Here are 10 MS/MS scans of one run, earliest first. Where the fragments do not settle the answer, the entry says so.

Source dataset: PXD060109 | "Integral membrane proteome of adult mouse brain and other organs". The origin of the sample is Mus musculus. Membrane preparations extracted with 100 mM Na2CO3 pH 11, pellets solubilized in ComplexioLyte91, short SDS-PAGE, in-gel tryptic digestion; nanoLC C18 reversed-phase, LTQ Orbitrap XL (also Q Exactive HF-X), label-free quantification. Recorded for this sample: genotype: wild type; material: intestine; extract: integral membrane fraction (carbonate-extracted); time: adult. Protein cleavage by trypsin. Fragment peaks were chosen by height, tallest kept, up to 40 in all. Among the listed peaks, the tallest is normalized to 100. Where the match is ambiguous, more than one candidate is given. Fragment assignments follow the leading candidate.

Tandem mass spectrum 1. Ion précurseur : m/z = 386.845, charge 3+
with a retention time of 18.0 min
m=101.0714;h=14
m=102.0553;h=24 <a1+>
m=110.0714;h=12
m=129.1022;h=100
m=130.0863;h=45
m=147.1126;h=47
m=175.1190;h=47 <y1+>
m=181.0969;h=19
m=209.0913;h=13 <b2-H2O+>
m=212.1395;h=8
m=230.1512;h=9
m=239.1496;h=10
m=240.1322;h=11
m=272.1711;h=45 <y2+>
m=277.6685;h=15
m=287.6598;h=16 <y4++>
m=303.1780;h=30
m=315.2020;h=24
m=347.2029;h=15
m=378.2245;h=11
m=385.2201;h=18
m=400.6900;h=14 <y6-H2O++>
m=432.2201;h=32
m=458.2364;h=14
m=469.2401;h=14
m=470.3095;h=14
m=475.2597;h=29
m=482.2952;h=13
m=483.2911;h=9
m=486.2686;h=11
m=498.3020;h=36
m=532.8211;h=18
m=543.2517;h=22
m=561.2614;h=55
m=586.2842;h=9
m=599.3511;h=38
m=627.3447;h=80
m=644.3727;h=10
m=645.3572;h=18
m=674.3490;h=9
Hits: {"EPNEDC(+71.04)KPR": "35%"}

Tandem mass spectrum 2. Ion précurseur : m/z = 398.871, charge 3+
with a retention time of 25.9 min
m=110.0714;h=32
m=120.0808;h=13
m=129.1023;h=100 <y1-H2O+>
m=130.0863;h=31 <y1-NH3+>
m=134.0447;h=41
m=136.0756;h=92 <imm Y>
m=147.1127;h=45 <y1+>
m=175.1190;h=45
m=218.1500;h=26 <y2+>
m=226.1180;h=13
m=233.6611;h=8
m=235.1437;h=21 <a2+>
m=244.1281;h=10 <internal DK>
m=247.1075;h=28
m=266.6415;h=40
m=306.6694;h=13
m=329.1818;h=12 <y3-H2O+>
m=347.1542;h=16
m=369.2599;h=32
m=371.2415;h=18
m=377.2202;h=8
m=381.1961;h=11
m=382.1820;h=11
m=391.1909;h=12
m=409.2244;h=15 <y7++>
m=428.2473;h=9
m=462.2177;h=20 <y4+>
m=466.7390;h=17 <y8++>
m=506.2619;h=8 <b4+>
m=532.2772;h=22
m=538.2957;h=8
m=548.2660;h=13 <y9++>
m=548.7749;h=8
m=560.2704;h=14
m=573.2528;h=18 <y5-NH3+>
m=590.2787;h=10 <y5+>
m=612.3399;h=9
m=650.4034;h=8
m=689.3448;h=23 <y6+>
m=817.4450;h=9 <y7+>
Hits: {"VYDKVQN(+0.98)EAK": "98%"}
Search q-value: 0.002

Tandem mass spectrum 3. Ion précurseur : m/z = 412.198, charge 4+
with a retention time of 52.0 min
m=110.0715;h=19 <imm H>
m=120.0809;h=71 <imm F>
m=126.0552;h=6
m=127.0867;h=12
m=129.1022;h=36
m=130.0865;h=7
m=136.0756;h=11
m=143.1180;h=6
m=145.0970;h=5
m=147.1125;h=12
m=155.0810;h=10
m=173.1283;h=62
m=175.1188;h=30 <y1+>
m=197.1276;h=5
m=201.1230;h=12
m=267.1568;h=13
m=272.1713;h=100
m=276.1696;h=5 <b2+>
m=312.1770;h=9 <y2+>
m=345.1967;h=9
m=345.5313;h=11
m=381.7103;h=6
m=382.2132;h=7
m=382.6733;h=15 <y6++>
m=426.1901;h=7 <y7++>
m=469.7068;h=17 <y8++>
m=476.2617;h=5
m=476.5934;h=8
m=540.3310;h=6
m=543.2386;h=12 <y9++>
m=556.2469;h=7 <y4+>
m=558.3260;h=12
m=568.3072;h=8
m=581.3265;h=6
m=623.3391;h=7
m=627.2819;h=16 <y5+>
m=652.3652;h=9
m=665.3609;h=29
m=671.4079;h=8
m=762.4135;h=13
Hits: {"FKN(+0.98)GLFSSHADEHR": "90%"}

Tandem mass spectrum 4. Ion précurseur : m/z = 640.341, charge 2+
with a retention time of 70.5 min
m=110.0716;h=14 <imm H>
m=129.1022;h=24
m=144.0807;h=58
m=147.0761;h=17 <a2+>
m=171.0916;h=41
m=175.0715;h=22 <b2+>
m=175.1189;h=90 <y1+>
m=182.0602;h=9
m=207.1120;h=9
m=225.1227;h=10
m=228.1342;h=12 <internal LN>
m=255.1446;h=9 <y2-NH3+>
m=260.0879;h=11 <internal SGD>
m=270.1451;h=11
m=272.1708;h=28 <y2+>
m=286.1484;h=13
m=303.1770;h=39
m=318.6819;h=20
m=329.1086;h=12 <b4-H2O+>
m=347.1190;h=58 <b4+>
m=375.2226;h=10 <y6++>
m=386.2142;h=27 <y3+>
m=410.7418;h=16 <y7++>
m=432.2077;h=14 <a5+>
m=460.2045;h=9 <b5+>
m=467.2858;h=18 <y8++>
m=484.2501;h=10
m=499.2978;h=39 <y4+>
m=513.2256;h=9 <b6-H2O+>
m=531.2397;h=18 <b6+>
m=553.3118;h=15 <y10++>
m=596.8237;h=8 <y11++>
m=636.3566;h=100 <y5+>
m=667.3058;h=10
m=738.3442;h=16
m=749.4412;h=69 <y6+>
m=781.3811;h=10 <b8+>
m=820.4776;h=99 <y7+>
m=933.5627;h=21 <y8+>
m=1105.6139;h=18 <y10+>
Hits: {"SSGDIALHLNPR": "99%"}
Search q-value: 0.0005
Termini: one end was not made by the enzyme

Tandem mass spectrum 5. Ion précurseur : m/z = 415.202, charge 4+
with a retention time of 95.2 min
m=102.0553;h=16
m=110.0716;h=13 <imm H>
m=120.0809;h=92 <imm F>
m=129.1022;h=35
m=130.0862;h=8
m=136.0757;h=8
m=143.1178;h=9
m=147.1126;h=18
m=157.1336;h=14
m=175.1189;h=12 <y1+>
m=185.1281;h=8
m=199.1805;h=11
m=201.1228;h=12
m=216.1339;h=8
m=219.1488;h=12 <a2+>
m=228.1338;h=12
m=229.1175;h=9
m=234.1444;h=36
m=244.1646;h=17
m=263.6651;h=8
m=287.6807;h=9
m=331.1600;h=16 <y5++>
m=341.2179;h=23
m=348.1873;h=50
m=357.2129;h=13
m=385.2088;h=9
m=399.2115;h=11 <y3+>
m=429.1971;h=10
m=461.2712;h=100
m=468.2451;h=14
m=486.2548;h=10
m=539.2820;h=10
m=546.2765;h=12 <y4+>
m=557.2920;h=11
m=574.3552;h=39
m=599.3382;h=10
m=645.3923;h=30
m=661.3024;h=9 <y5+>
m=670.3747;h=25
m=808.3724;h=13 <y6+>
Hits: {"VFAN(-17.03)GQHLFDFSHR": "25%", "VFANGQ(-17.03)HLFDFSHR": "10%"}
Positional isomers that this scan does not fully resolve.

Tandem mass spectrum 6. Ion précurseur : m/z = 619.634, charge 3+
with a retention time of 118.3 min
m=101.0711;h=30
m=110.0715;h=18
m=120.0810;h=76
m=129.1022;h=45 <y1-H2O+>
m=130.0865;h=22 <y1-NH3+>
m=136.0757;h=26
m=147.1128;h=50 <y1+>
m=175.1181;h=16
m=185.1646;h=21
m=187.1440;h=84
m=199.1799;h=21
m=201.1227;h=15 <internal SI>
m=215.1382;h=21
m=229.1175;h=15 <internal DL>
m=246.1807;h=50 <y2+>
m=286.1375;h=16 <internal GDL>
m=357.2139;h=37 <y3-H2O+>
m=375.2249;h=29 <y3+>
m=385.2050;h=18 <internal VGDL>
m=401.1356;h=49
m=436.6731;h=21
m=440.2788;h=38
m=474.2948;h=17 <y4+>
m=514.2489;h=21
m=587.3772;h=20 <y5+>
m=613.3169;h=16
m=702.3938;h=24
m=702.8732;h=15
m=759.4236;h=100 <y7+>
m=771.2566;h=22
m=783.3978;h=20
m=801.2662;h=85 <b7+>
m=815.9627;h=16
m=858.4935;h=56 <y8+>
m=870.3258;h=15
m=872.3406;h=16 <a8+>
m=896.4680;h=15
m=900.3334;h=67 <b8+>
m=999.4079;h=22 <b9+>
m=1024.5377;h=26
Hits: {"M(+15.99)SINAEDVVVGDLVEVK with an aluminium ion in place of three protons (+23.958 Da); the site is not settled": "90%"}

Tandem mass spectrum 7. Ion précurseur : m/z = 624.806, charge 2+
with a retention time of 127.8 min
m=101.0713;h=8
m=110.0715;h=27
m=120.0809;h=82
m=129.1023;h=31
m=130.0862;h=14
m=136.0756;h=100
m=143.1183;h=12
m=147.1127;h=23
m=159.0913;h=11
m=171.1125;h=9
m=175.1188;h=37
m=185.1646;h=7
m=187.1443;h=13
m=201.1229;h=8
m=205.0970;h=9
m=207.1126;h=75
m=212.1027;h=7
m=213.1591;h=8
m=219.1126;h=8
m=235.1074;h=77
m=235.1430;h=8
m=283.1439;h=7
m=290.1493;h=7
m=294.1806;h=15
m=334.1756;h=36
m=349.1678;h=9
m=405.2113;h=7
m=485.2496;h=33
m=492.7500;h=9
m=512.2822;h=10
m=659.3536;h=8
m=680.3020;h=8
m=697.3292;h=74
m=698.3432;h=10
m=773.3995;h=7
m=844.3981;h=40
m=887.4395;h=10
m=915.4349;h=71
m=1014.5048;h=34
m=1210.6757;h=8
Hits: not identified

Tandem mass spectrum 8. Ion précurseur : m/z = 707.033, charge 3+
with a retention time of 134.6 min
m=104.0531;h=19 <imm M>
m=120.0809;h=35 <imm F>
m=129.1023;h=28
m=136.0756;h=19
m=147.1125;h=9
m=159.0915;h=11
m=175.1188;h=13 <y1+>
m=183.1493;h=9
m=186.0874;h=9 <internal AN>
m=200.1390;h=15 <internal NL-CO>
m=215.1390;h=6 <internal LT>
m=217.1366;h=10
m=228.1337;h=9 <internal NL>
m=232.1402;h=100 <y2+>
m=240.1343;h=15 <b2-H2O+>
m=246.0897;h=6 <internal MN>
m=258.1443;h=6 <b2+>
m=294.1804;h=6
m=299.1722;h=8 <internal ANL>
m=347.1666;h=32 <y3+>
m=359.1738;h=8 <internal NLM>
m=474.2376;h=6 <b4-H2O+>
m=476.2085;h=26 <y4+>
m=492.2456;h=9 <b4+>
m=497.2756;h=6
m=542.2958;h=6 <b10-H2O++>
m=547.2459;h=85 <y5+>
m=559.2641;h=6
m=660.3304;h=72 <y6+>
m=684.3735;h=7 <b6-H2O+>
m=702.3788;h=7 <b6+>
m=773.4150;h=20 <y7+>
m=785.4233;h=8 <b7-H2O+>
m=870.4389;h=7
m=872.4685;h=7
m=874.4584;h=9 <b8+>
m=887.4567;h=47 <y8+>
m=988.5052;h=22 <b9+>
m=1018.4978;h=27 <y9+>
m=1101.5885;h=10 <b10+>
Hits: {"EKFSPLTANLMNLLAEN(+0.98)GR": "99%"}
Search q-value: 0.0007

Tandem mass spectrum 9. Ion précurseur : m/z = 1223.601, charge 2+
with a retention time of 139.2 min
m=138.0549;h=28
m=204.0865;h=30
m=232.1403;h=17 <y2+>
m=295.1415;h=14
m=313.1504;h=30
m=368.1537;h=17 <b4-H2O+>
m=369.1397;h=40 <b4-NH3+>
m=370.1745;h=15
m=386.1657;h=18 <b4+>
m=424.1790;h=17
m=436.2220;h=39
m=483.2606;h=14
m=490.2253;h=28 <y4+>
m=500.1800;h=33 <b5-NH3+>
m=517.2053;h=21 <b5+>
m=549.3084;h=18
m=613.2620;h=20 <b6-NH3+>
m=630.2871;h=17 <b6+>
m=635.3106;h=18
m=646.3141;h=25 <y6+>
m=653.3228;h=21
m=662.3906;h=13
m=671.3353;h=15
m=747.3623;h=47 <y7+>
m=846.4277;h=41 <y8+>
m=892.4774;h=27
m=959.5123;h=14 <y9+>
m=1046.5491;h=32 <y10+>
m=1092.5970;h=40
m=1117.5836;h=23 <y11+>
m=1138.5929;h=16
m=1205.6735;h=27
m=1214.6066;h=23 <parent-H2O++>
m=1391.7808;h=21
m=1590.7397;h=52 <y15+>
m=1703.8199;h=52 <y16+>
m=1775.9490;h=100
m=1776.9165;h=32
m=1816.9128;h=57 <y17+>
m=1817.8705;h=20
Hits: {"QAADMILLD(-18.01)DNFASIVTGVEEGR": "45%", "QAADMILLDD(-18.01)NFASIVTGVEEGR": "45%"}
Positional isomers that this scan does not fully resolve.

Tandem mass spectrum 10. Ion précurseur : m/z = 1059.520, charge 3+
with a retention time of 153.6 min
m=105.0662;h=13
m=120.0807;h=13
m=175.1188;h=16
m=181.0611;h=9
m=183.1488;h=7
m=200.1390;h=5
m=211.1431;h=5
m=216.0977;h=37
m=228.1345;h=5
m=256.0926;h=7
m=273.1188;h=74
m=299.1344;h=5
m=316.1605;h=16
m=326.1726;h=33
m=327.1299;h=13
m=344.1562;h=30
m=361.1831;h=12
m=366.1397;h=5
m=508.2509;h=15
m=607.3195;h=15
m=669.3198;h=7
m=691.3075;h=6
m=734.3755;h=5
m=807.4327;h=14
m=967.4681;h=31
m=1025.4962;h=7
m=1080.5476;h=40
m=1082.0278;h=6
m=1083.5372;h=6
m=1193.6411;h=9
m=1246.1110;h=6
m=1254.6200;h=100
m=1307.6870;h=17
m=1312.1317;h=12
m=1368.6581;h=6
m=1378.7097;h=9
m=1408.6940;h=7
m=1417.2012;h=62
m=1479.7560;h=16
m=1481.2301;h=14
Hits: none found